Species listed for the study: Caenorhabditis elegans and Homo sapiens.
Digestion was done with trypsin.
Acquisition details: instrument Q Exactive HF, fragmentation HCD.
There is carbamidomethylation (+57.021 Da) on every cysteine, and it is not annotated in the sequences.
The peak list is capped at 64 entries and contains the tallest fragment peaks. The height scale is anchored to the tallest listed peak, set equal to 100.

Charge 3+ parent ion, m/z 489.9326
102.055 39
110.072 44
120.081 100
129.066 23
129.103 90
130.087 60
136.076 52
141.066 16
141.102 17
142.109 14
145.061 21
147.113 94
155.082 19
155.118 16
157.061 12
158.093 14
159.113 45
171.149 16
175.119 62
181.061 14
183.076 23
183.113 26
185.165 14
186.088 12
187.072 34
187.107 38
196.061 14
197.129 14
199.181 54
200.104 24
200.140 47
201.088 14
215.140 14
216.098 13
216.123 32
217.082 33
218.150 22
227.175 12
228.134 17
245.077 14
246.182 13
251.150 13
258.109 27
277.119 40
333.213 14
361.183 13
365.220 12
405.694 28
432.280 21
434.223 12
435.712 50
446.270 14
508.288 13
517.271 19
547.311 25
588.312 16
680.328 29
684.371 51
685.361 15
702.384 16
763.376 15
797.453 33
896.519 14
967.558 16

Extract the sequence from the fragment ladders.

Precursor: m/z 489.9326; charge: 3+; neutral mass: 1466.776 Da.

From a start of water plus a proton (19.018), the y ions read from the C-terminal end:
y1 147.113: +128.095 = K
y2 246.182: +99.069 = V
y3 333.213: +87.031 = S
y4 432.280: +99.067 = V
y5 547.311: +115.031 = D
y6 684.371: +137.060 = H
y7 797.453: +113.082 = L/I
y8 896.519: +99.066 = V
y9 967.558: +71.039 = A
Interval from the last y ion to the full peptide (MH+): 500.23 = a gap, not read here

From these steps alone: [gap 500.23]AVLHDVSVK. Read L as L or I.

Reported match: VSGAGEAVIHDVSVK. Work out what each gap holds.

500.23 = VSGAGE (calculated 500.223)
The whole peptide comes to 1466.773 Da, against 1466.776 measured.

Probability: 0.99
Matched peaks: 147.113 (y1), 246.182 (y2), 333.213 (y3), 432.280 (y4), 547.311 (y5), 684.371 (y6), 797.453 (y7), 896.519 (y8), 967.558 (y9), 187.107 (b2), 129.103 (y1-H2O), 130.087 (y1-NH3), 159.113 (a2), 186.088 (int GAG), 216.098 (int SGA), 258.109 (int AGE), 102.055 (E immonium), 110.072 (H immonium)